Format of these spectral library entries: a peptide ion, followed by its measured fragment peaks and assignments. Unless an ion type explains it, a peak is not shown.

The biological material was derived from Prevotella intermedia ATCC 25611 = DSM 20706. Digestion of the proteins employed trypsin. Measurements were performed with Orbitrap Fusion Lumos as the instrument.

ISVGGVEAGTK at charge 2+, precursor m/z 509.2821
84.080,6 "imm. K-NH3"
86.096,100 "imm. L/I"
129.102,13 "y1-H2O"
130.086,11 "y1-NH3"
147.112,9 "y1"
159.112,11 "internal SV-CO"
173.128,25 "a2"
183.112,11 "b2-H2O"
187.107,7 "internal SV"
201.123,30 "b2"
248.159,5 "y2"
282.180,8 "b3-H2O"
305.181,10 "y3"
376.219,18 "y4"
505.263,8 "y5"
661.352,13 "y7"
718.372,66 "y8"
817.442,37 "y9"
904.473,40 "y10"
Confidence in the match: confident, 99%